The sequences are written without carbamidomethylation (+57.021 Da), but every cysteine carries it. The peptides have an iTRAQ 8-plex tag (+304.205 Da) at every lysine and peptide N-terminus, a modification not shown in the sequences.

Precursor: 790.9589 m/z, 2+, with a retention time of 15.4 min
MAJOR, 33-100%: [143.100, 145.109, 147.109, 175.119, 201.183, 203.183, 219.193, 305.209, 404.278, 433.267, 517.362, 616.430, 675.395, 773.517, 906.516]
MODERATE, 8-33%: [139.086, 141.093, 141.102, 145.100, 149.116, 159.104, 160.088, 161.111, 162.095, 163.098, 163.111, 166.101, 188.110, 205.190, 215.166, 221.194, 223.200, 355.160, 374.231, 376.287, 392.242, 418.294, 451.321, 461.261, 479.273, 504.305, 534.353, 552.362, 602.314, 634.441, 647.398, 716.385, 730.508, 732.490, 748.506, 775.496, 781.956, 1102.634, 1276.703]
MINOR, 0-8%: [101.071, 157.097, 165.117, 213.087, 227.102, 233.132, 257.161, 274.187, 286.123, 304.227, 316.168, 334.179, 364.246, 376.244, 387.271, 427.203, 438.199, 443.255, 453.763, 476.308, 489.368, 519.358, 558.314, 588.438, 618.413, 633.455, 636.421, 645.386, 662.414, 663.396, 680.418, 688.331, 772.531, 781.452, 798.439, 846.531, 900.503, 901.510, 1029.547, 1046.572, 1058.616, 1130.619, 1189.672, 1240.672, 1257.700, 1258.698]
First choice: SSPVPEQTK - confident, 99%
Theoretical neutral mass: 1579.9031 Da | Precursor mass error: +0.1 ppm | Share of listed intensity explained: 21% | Bonds covered: 6 of 8 | Termini: one end was not made by the enzyme
Explained peaks: y_5 = 906.516, cleaved tag = 305.209, b_4 = 675.395, y_1 = 451.321, b_1 = 392.242, b_2 = 479.273, a_4 = 647.398, y_2-H2O = 534.353, b_2-H2O = 461.261, y_2 = 552.362, y_7 = 1102.634, prec-H2O++ = 781.956, b_3-H2O = 558.314, y_3-NH3 = 663.396, y_3 = 680.418, y_8 = 1189.672, y_3-H2O = 662.414, y_5++ = 453.763, a_1 = 364.246, b_7 = 1029.547, imm(Q) = 101.071

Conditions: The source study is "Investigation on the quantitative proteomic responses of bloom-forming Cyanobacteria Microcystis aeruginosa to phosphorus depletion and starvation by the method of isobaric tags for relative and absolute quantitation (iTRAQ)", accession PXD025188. Organism of origin: Microcystis aeruginosa. Conditions of this sample: strain: FACHB-905; material: cells; medium: BG-11 with varied phosphorus; time: 7 days; mixed conditions: phosphorus 5.4 mg/L (2 replicates), 0.054 mg/L (3 replicates), 0 mg/L (3 replicates); fraction: SCX fraction 7. Protein cleavage by trypsin. Instrument used: Q Exactive HF. Fragmentation used: HCD.